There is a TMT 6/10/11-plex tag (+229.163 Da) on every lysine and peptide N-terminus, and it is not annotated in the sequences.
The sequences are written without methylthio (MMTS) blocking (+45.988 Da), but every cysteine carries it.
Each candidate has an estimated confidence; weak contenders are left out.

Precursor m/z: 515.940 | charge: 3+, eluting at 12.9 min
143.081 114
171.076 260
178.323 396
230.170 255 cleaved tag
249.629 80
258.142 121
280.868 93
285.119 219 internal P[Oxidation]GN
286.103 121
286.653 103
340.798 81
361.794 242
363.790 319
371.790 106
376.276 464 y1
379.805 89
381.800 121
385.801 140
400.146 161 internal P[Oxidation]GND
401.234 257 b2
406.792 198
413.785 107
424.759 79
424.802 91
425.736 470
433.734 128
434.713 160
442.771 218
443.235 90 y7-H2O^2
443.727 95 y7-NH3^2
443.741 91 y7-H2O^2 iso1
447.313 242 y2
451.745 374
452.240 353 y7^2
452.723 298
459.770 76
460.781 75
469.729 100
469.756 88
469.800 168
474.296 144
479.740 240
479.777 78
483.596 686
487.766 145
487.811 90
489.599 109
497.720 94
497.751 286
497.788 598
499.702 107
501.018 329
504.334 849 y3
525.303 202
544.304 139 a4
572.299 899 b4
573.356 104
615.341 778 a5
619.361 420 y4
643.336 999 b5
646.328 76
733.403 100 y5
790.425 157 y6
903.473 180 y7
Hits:
1. GNNGAP[Oxidation]GNDGAK	90%
Chemical formula: C57[13C]8H106N18[15N]2O23; Protein: Collagen alpha-1(I) chain (Col1a1, P11087); Residues: 687-698; Taxon: Mus musculus

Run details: Species: Mus musculus. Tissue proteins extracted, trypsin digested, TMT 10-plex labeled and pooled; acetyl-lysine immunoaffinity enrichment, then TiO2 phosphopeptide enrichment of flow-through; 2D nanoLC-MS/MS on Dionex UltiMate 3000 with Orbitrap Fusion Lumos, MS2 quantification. The sample: strain: C57BL/6J; material: quadriceps muscle; extract: TiO2 phosphopeptide enrichment (acetyl-lysine flow-through); sex: male; mixed groups: young, aged, aged + Corylin, pooled reference. Proteins were digested with trypsin. Tandem mass spectra were obtained on Orbitrap Fusion Lumos.